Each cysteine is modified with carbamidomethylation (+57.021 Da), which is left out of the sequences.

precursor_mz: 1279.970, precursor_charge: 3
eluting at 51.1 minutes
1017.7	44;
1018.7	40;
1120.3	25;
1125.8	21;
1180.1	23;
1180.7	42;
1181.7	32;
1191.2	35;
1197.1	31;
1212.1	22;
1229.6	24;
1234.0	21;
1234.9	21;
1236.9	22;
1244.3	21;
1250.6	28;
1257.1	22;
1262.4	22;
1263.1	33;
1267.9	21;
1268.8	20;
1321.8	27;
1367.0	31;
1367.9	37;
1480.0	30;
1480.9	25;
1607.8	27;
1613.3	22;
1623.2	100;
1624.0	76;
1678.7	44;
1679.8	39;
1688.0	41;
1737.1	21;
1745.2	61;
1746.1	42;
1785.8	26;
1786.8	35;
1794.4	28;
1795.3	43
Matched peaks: 1017.7 y9 | 1180.1 b19++ | 1180.7 y10 | 1181.7 y10 iso1 | 1212.1 y20++ | 1236.9 b20++ | 1367.0 y12 | 1480.0 y13 | 1480.9 y13 iso1 | 1607.8 y14 | 1623.2 y27++ | 1737.1 y15 | 1745.2 y29++ | 1794.4 y30++
Candidate: HLVDEPQNLIKQNCDQFEKLGEYGFQNALIVR plus a sodium ion in place of a proton (+21.982 Da), site not determined (confidence 0.40)
Observed mass: 3836.888 Da

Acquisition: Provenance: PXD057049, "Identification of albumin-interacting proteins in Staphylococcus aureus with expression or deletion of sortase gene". The biological source of the sample is Staphylococcus aureus. Protein digestion was performed with trypsin. MS2 spectra: CID, acquired on LTQ Orbitrap Elite. Fragments were measured at unit resolution, so match them within 0.5 m/z.